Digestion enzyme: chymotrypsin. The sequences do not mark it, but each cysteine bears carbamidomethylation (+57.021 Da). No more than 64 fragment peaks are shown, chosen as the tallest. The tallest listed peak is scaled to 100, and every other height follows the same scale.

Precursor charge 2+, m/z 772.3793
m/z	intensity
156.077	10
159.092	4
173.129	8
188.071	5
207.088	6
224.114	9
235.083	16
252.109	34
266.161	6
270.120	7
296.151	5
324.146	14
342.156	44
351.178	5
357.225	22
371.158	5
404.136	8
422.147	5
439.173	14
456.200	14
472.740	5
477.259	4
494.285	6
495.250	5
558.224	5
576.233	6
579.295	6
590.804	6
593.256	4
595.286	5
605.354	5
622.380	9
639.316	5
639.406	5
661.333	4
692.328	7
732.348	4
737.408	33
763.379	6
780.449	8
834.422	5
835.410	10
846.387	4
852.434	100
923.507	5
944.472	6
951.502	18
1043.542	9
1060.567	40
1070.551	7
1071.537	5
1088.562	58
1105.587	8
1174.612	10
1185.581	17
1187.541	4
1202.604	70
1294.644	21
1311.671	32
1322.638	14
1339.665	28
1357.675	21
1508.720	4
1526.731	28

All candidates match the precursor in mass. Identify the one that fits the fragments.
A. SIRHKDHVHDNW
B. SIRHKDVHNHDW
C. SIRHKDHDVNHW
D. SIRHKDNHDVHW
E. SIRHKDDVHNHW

E fits best.

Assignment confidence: 99%
Annotated peaks:
ion	m/z
b7	852.434
b10	1202.604
b9	1088.562
y2	342.156
a9	1060.567
internal-HN	252.109
b6	737.408
a11	1311.671
b11	1339.665
b3	357.225
b8	951.502
b10-NH3	1185.581
y2-H2O	324.146
y3	456.200
y3-NH3	439.173
b11-NH3	1322.638
a10	1174.612
b7-NH3	835.410
internal-HN-CO	224.114
b5	622.380
a2	173.129
y5	692.328
b9-H2O	1070.551
y4-NH3	576.233
precursor-H2O 2+	763.379
b4	494.285
internal-HK	266.161
b9-NH3	1071.537
internal-VHN	351.178
a8	923.507
b5-NH3	605.354
b7-H2O	834.422
b4-NH3	477.259
y9	1187.541
b11-H2O 2+	661.333
y4	593.256
W immonium	159.092